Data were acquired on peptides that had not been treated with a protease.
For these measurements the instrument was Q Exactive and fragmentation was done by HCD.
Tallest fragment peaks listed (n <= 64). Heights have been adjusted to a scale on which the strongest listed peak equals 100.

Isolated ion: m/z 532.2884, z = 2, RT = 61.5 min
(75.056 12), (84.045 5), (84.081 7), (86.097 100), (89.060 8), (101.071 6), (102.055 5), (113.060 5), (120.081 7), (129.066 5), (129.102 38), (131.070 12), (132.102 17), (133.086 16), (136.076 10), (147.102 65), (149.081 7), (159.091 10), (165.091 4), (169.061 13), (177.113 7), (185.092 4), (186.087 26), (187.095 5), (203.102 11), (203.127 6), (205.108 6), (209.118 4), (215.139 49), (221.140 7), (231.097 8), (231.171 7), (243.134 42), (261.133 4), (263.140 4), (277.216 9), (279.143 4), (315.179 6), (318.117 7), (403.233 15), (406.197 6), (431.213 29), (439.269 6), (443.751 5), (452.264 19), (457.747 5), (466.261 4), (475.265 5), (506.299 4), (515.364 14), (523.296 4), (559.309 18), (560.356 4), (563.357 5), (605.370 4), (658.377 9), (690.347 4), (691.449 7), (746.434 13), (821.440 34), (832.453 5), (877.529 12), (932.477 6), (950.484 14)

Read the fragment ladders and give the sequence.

The precursor at m/z 532.2884 with charge 2+ has a neutral mass of 1062.562 Da.

Here is the y series, read from the C-terminus and starting from water plus a proton (19.018):
y1 132.102: +113.084 = L/I
y 431.213: +299.111 = residues left unassigned
y 559.309: +128.096 = K
y 658.377: +99.068 = V
y 821.440: +163.063 = Y
y 950.484: +129.044 = E
What is left from the last y ion to MH+: 113.09 = L/I

b series (read from the N-terminus; start 1.007, a proton):
b2 243.134: +242.127 = a gap that could be E + L/I, or K + N
b3 406.197: +163.063 = Y
b 932.477: +526.280 = residues left unassigned
Subtract the last b ion from the whole peptide (MH+, less water): 113.08 = L/I

Combined: LEYVK[299.111]L. These steps give only the mass of each gap. L stands for leucine or isoleucine, which have the same mass.

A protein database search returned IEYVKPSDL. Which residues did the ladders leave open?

- PSD: calculated 299.112, observed 299.111
Whole peptide: calculated 1062.560 Da, measured 1062.562.

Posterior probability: 0.99
Explained peaks: immonium L/I at 86.10, a2 at 215.14, b2 at 243.13, y7 at 821.44, y4 at 431.21, y5 at 559.31, y1 at 132.10, y8 at 950.48, immonium Y at 136.08, y6 at 658.38, immonium K-NH3 at 84.08, b8 at 932.48, b3 at 406.20, immonium E-H2O at 84.05, immonium E at 102.06, int(PS) at 185.09, int(YV) at 263.14